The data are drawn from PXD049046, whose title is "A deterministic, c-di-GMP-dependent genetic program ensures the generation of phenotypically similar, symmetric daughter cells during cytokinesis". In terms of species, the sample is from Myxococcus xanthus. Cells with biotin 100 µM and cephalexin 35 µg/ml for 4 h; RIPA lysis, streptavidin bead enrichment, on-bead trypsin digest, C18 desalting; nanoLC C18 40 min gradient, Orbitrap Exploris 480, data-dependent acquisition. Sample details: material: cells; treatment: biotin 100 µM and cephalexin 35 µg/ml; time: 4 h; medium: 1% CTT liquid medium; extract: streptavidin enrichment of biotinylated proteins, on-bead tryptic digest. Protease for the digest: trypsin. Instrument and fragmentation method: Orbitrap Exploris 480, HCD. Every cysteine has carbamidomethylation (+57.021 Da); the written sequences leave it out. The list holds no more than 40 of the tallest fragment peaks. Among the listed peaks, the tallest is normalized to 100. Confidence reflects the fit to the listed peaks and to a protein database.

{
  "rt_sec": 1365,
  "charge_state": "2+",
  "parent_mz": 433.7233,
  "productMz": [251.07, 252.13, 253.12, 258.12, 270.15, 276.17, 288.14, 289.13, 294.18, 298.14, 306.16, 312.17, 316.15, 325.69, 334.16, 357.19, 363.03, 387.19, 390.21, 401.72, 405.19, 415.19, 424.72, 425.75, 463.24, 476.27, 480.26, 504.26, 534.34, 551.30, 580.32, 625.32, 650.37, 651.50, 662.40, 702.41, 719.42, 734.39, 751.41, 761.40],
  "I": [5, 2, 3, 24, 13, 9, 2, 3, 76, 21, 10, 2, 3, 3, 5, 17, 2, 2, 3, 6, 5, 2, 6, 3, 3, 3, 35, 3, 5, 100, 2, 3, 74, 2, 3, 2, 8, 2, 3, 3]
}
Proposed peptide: DTVAWFK [0.99]
Modifications: none; Theoretical neutral mass: 865.4334 Da; Share of listed intensity explained: 84%; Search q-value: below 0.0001; Protein match: SDR family oxidoreductase (HNV28_22645, A0A7Y4MTY9); Organism: Myxococcus xanthus; Observed mass: 865.432 Da; Order not shown by the fragments: F6-K7
Interpreted peaks: y4 = 551.30, y2 = 294.18, y5 = 650.37, y3 = 480.26, internal-AW = 258.12, b3-H2O = 298.14, internal-VAW = 357.19, internal-WF-CO = 306.16, y2-H2O = 276.17, p-H2O^2 = 424.72, internal-WF = 334.16, internal-AWF = 405.19, b3 = 316.15, y3-NH3 = 463.24, y6 = 751.41, y5^2 = 325.69, internal-VAWF = 504.26, b4 = 387.19, y6-NH3 = 734.39